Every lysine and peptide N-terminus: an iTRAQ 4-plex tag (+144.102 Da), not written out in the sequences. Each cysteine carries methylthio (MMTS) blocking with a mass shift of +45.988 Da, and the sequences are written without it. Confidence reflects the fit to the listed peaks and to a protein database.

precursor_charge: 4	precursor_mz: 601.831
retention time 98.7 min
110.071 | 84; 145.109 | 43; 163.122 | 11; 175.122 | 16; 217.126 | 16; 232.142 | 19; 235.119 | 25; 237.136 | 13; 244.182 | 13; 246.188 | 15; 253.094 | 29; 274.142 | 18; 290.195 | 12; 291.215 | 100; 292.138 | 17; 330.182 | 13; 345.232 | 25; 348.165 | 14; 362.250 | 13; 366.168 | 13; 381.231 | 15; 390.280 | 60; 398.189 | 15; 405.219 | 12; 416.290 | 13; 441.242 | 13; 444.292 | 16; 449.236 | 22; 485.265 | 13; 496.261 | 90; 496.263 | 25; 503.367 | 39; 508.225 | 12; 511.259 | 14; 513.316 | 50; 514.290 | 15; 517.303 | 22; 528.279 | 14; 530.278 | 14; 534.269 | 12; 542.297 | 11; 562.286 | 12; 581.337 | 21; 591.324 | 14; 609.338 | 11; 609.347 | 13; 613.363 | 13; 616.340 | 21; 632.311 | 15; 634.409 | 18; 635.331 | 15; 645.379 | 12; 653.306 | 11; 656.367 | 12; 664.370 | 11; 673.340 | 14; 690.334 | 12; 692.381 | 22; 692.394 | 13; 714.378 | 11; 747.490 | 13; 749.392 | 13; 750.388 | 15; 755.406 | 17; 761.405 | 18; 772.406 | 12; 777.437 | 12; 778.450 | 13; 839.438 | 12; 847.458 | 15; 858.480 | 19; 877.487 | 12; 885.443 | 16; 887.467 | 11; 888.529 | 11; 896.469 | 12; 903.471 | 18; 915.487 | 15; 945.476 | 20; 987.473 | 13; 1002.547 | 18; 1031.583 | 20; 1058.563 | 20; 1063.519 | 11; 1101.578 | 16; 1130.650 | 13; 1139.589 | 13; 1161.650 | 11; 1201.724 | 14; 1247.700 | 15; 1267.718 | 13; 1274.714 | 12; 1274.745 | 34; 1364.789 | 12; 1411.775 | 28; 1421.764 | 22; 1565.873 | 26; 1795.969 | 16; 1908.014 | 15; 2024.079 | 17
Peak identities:
- 291.215: y1
- 390.280: y2
- 503.367: y3
- 634.409: y4
- 747.490: y5
- 581.337: y8^2+
- 1274.745: y9
- 1565.873: y12
- 1795.969: y14
- 2024.079: y16
- 244.182: b1
- 381.231: b2
- 496.263: b3
- 609.347: b4
- 839.438: b6
- 896.469: b7
- 692.381: b5-18
- 292.138: internal GPH
- 528.279: internal IERE
- 530.278: internal RELM
- 110.071: H immonium
- 145.109: intact tag
Peptide: VHDLTEGPHIERELMLVK
ID confidence: 99%
Modifications: only the fixed ones; Formula: C101[13C]6H178N28[15N]2O30S; Bonds covered: 13 of 17; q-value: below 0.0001; From protein: Acetolactate synthase small subunit (DN052_03910, A0A2W1KK98); Neutral mass: 2403.295 Da

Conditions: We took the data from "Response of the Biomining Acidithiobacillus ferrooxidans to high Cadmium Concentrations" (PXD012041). Derived from Acidithiobacillus ferrooxidans ATCC 53993. The sample: strain: ATCC 53993; material: cells; itraq mix: control (114), adapted to 100 mM CdSO4 (115), 60 min shock in 75 mM CdSO4 (116). The sample was digested using trypsin. The measurements were made on TripleTOF 5600.